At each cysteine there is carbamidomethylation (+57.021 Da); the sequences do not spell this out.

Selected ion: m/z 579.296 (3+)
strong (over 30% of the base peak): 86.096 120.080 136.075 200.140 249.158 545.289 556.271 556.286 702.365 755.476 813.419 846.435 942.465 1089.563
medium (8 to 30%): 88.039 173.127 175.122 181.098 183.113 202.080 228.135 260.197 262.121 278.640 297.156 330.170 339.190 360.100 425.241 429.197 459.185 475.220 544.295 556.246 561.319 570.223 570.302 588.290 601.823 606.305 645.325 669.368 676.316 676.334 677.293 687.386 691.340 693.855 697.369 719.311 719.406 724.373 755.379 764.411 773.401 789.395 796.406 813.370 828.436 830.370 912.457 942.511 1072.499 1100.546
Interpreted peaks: 175.12 is y1, 561.32 is y4, 676.33 is y5, 789.40 is y13²⁺, 544.30 is y4-NH3, 86.10 is Imm-L/I, 88.04 is Imm-D, 120.08 is Imm-F
Best candidate: ASFETLPNISDLCLR, good
Modifications: only the fixed ones
Explained intensity: 14%
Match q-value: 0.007
Protein match: Mitochondrial fission regulator 1-like (MTFR1L, Q9H019)

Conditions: The sample analysed here came from Homo sapiens. Sample details: material: induced pluripotent stem cells; strain: 32R1-P32. Digestion: trypsin. The peptides were measured on TripleTOF 5600.